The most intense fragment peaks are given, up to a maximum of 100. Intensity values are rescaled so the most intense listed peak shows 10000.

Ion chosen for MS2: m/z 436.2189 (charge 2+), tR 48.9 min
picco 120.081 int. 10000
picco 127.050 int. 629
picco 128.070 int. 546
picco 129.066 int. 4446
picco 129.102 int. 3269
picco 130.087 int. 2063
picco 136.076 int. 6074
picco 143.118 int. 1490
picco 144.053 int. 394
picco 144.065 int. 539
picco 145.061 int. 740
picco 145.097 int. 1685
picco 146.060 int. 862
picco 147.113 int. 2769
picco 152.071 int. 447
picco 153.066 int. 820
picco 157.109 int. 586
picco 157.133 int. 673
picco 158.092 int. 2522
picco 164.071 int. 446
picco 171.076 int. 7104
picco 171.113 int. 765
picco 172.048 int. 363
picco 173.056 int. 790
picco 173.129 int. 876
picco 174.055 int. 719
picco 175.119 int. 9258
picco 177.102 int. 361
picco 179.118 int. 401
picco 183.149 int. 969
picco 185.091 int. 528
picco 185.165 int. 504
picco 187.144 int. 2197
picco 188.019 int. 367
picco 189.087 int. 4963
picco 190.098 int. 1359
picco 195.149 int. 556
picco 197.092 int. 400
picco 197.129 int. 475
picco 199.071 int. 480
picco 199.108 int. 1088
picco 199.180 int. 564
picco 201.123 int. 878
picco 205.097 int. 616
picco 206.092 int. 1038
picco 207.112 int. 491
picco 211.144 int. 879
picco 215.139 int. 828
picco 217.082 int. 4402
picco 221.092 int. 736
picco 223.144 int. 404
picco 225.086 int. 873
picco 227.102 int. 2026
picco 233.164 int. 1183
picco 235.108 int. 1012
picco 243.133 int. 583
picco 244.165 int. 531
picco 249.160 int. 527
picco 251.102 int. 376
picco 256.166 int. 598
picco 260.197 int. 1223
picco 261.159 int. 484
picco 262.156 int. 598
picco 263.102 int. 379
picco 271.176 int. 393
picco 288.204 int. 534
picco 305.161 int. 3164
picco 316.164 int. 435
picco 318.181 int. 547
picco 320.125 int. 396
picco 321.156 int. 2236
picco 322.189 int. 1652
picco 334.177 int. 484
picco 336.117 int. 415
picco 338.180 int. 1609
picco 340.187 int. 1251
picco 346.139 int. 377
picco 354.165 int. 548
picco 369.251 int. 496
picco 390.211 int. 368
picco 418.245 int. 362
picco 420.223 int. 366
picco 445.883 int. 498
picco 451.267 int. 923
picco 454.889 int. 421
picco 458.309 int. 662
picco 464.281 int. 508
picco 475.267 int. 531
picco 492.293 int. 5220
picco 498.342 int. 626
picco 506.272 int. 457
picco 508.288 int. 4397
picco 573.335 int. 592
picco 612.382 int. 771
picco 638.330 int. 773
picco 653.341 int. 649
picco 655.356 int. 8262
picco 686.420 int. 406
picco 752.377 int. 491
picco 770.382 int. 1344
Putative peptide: DTFYGLR
Reliability: good, 85%
Modifications: none
Chemical formula: C40H58N10O12
Theoretical neutral mass: 870.4236 Da
Precursor mass error: -0.4 ppm
Intensity explained: 38%
Cleavages seen: 4 of 6
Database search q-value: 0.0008
From protein: Immunoglobulin superfamily member 10 (IGSF10, Q6WRI0)
Residues: 123-129
Species: Homo sapiens
Neutral mass: 870.423 Da
Order not fixed by the main ion series: D1-T2, Y4-G5
Fragment assignments:
| m/z | ion |
|---|---|
| 120.08 | F immonium |
| 175.12 | y1+ |
| 655.36 | y5+ |
| 136.08 | Y immonium |
| 189.09 | a2+ |
| 217.08 | b2+ |
| 508.29 | y4+ |
| 158.09 | y1-NH3+ |
| 638.33 | y5-NH3+ |
| 157.11 | y1-H2O+ |
| 288.20 | y2+ |
| 334.18 | int(YGL) |
| 199.07 | b2-H2O+ |
| 271.18 | y2-NH3+ |
| 346.14 | b3-H2O+ |

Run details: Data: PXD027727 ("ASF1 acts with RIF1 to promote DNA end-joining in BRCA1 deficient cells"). Source species: Homo sapiens. Cleavage enzyme: trypsin. Spectra were recorded on Q Exactive HF using HCD fragmentation.